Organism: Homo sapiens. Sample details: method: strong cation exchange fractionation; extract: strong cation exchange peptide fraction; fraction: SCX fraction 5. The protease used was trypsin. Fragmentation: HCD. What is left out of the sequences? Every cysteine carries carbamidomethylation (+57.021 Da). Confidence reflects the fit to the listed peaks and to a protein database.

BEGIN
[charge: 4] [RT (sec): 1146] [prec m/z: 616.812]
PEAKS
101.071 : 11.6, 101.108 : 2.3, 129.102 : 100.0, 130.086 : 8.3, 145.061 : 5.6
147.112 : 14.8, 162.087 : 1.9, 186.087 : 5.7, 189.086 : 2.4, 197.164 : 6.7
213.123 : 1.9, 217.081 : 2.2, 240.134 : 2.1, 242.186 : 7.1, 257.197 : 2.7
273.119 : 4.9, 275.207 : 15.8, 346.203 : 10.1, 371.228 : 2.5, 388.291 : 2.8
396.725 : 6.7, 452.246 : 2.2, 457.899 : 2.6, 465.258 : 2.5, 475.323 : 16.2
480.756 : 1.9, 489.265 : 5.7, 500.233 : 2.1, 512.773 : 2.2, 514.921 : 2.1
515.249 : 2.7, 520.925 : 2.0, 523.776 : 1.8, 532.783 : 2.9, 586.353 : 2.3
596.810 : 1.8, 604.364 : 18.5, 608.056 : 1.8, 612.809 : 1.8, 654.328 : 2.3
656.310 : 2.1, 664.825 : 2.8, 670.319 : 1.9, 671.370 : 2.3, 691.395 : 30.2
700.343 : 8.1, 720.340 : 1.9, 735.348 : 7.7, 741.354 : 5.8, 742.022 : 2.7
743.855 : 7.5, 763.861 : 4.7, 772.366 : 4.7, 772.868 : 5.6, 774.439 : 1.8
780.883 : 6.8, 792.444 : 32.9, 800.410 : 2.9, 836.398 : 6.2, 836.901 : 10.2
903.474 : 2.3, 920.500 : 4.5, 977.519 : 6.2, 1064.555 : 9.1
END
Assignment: KIEGKDEKNDNGASGQTSESIKK as its M+1 isotope (probable, 90%)
Chemical formula: C100H171N31O41; Calculated mass: 2462.2249 Da; Precursor neutral mass: 2463.219 Da (M+1 peak)
Matched peaks: y1-H2O = 129.102 | y7 = 792.444 | y6 = 691.395 | y5 = 604.364 | y4 = 475.323 | y2 = 275.207 | y1 = 147.112 | imm Q = 101.071 | b16²⁺ 13C = 836.901 | y6²⁺ = 346.203 | y10 = 1064.555 | y1-NH3 = 130.086 | b13²⁺ = 700.343 | b14-NH3²⁺ = 735.348 | b14²⁺ = 743.855 | b2 = 242.186 | y7²⁺ = 396.725 | y9 = 977.519 | b16²⁺ = 836.398 | y21³⁺ = 741.354 | y9²⁺ = 489.265 | internal GQ = 186.087 | internal SG = 145.061 | b15²⁺ 13C = 772.868 | internal SGQ = 273.119 | b15-NH3²⁺ = 763.861 | b15²⁺ = 772.366 | y8 = 920.500 | b7 = 800.410 | y10²⁺ = 532.783 | y3 = 388.291 | b12²⁺ = 664.825 | b15³⁺ = 515.249 | y2-H2O = 257.197 | b3 = 371.228 | internal TS = 189.086 | y5-H2O = 586.353 | b6 = 671.370 | a1 = 101.108 | y8-NH3 = 903.474 | internal SE = 217.081 | b9-H2O²⁺ = 512.773 | y8-NH3²⁺ = 452.246 | b12-NH3²⁺ = 656.310 | y9-NH3²⁺ = 480.756 | y7-H2O = 774.439 | y12²⁺ = 596.810 | y10-H2O²⁺ = 523.776